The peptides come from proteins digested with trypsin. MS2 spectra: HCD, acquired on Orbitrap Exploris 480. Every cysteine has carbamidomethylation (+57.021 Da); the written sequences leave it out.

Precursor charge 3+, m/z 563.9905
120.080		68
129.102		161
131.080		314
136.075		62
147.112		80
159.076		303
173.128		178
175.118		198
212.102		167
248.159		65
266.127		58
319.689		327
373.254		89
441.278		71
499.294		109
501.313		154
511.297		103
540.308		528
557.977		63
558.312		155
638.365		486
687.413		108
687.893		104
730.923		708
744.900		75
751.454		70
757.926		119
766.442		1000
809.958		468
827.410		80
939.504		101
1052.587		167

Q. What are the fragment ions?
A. {"131.080": "a2", "159.076": "b2", "175.118": "y1", "212.102": "b3-H2O", "319.689": "y5++", "373.254": "y3", "501.313": "y4", "511.297": "y13+++", "540.308": "y14+++", "557.977": "parent-H2O+++", "558.312": "parent-NH3+++", "638.365": "y5", "687.413": "y11++", "730.923": "y12++", "751.454": "y6", "757.926": "y13-NH3++", "766.442": "y13++", "809.958": "y14++", "939.504": "b9", "1052.587": "b10"}

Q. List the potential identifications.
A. {"ASASQRPQLIHQVVR": "99%"}